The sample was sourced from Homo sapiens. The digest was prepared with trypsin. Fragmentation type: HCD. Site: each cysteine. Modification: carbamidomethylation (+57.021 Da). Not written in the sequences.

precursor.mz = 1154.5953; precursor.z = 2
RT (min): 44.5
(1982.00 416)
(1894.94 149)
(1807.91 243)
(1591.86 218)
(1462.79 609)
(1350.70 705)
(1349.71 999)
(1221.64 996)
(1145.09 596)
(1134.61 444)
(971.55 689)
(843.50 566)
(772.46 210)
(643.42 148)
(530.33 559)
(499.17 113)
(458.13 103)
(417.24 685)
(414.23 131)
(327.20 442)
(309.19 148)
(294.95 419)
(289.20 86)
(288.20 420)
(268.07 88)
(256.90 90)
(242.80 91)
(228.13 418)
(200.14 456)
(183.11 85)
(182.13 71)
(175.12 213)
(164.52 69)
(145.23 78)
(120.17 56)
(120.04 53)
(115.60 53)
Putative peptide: QVVSSSEQ(deam)LQSYQAEIIELR
Estimated confidence: 0.70
Not ruled out: QVVSSSEQLQSYQAEIIELR selected as M+1 - 0.15
Fragment assignments for the first candidate: 175.12 [y1], 288.20 [y2], 417.24 [y3], 530.33 [y4], 643.42 [y5], 772.46 [y6], 843.50 [y7], 971.55 [y8], 1134.61 [y9], 1221.64 [y10], 1349.71 [y11], 1462.79 [y12], 1807.91 [y15], 1894.94 [y16], 1982.00 [y17], 228.13 [b2], 327.20 [b3], 414.23 [b4], 309.19 [b3-H2O], 200.14 [a2]